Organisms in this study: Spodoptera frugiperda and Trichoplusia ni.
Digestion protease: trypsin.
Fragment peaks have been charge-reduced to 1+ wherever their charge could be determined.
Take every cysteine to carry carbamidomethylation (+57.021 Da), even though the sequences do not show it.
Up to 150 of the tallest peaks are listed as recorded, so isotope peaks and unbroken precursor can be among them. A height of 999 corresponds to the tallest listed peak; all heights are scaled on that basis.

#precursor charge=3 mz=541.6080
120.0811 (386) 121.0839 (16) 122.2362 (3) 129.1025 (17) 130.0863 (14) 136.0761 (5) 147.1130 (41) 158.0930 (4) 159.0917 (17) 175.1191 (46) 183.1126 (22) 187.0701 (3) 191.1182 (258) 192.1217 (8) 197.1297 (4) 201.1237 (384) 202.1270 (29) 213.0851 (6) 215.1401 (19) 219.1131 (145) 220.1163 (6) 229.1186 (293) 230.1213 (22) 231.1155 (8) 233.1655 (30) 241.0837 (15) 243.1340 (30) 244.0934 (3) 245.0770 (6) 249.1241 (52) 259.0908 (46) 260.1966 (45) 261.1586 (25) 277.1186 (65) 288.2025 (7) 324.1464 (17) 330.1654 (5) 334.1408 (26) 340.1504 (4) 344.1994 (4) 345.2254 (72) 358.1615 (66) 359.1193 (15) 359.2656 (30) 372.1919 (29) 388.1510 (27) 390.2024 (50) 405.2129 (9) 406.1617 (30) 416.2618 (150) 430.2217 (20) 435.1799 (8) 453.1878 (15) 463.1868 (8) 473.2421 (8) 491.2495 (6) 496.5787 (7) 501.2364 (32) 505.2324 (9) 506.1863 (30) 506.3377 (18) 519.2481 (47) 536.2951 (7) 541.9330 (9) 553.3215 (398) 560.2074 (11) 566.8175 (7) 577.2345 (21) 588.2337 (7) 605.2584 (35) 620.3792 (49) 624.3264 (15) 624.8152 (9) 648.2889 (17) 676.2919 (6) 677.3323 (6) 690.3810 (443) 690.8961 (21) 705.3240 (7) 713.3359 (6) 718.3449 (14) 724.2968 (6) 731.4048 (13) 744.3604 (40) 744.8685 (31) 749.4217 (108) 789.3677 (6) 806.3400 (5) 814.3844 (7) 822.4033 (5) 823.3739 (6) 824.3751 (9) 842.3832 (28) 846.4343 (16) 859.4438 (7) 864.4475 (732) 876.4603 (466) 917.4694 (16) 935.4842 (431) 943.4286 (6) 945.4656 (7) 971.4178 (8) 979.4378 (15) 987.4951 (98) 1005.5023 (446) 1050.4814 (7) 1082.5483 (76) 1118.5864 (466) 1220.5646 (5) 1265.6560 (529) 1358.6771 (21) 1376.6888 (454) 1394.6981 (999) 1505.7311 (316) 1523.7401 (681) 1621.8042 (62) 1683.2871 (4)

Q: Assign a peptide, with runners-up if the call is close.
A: VEEFLEWHHAGLR, 0.99

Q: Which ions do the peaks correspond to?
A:
ion	m/z
Imm-F	120.0811
Imm-F isotope	121.0839
y1-NH3+	158.0930
Imm-W	159.0917
y1+	175.1191
a2+	201.1237
a2+ isotope	202.1270
int LE-CO	215.1401
b2+	229.1186
b2+ isotope	230.1213
int FL-CO	233.1655
int EE-H2O	241.0837
int LE	243.1340
int EF-CO	249.1241
int EE	259.0908
int FL	261.1586
int EF	277.1186
y2+	288.2025
int WH	324.1464
a3+	330.1654
b3-H2O+	340.1504
y3+	345.2254
b3+	358.1615
int EFL-H2O	372.1919
int EEF-H2O	388.1510
int EFL	390.2024
int EEF	406.1617
y4+	416.2618
y7-NH3++	430.2217
int EWH-H2O	435.1799
int EWH	453.1878
b4+	505.2324
int EEFL	519.2481
y5-NH3+	536.2951
y5+	553.3215
y10-H2O++	624.3264
y10-NH3++	624.8152
y6+	690.3810
y7+	876.4603
y8-H2O+	987.4951
y8+	1005.5023
y9+	1118.5864
y10+	1265.6560
y11-H2O+	1376.6888
y11+	1394.6981
y12-H2O+	1505.7311
y12+	1523.7401

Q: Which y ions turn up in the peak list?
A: y1, y2, y3, y4, y5, y6, y7, y8, y9, y10, y11 and y12.

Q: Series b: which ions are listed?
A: b2, b3 and b4.

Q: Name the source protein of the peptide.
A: Glutathione S-transferase theta-1-like (LOC113501724, A0A7E5WE58, Trichoplusia ni), residues 95 to 107.